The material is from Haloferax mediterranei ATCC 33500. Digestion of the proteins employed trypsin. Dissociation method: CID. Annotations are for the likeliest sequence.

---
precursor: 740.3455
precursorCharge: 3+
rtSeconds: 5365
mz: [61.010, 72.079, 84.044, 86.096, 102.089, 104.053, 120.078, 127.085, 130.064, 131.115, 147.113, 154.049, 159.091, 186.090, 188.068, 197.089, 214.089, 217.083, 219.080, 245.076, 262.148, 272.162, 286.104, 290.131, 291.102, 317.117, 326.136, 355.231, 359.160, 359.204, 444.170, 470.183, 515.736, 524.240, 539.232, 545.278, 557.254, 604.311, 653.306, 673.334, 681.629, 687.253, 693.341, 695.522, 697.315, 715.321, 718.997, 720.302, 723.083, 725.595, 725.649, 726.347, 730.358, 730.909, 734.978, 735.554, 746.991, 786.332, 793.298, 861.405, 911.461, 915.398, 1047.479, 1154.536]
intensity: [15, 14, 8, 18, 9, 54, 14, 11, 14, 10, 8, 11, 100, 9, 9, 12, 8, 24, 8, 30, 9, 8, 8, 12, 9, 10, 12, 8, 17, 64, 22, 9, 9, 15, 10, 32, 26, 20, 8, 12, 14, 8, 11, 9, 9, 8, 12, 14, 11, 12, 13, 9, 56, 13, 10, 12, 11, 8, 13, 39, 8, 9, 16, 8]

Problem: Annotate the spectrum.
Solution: y2 +SR (262.148); y3 +P (359.204); y4 +W (545.278); y5 +Q (673.334); y6 +G (730.358); y7 +M (861.405); y8 +W (1047.479); y8^2 (524.240); b2 +DE (245.076); b4 +AQ (444.170); b5 +I (557.254); y8-NH3^2 (515.736); b6-NH3 (653.306); b11-H2O (1154.536); a2 (217.083); internal-QIL (355.231); immonium E-H2O (84.044); immonium L/I (86.096); immonium M (104.053); immonium W (159.091)

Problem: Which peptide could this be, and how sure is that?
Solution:
  DEAQILQSESAWMGQWPSR (99%)